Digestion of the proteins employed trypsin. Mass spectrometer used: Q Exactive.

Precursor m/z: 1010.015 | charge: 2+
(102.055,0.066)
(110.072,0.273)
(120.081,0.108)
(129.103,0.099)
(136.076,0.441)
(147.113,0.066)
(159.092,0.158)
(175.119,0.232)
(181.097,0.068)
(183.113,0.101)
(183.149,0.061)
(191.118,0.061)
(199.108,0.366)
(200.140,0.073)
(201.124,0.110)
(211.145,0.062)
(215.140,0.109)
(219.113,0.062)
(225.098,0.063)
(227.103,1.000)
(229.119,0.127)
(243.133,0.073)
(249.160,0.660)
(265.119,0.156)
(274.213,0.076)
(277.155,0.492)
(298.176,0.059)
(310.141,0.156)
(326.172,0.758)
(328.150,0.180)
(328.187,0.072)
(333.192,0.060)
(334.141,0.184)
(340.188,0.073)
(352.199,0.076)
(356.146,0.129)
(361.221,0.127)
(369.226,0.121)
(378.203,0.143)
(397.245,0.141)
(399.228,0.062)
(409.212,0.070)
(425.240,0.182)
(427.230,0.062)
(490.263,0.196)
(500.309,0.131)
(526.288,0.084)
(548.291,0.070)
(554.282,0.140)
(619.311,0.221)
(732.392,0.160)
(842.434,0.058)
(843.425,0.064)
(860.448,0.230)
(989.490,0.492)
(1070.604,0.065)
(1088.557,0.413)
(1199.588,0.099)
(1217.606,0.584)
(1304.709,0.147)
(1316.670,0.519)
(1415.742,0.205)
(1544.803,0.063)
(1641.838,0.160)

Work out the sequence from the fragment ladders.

Precursor m/z 1010.015 at 2+ works out to 2018.015 Da neutral mass.

Here is the y series, read from the C-terminus and starting from water plus a proton (19.018):
y1 175.119: +156.101 = R
y3 361.221: +186.102 = a gap that may be S + V (this step gives no order)
y4 490.263: +129.042 = E
y5 619.311: +129.048 = E
y6 732.392: +113.081 = L/I
y7 860.448: +128.056 = Q
y8 989.490: +129.042 = E
y9 1088.557: +99.067 = V
y10 1217.606: +129.049 = E
y11 1316.670: +99.064 = V
y12 1415.742: +99.072 = V
y14 1641.838: +226.096 = a gap that may be E + P (this step gives no order)
MH+ - last y ion: 377.18 = unidentified residues

b ladder, read from the N-terminal end, beginning with a proton (1.007):
b2 277.155: +276.148 = a gap that may be L/I + Y (this step gives no order)
b3 378.203: +101.048 = T

Combined: <gap 276.148>T<gap 226.096>VVEVEQLEE<gap 186.102>R. These steps give only the mass of each gap. Mass does not tell L from I, so L stands for either.

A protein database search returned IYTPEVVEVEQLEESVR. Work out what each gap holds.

276.148 = IY (calculated 276.147)
226.096 = PE (calculated 226.095)
186.102 = SV (calculated 186.100)
Whole peptide: calculated 2018.021 Da, measured 2018.015.

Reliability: 99%
Ions assigned: 175.12 y1; 361.22 y3; 490.26 y4; 619.31 y5; 732.39 y6; 860.45 y7; 989.49 y8; 1088.56 y9; 1217.61 y10; 1316.67 y11; 1415.74 y12; 1641.84 y14; 277.16 b2; 378.20 b3; 842.43 y7-H2O; 843.43 y7-NH3; 1199.59 y10-H2O; 249.16 a2; 181.10 internal TP-H2O; 199.11 internal TP; 201.12 internal EV-CO; 215.14 internal LE-CO; 227.10 internal PE; 229.12 internal EV; 243.13 internal LE; 265.12 internal YT; 310.14 internal TPE-H2O; 326.17 internal PEV; 328.15 internal TPE; 328.19 internal EVV; 425.24 internal PEVV; 554.28 internal PEVVE; 102.06 E immonium; 136.08 Y immonium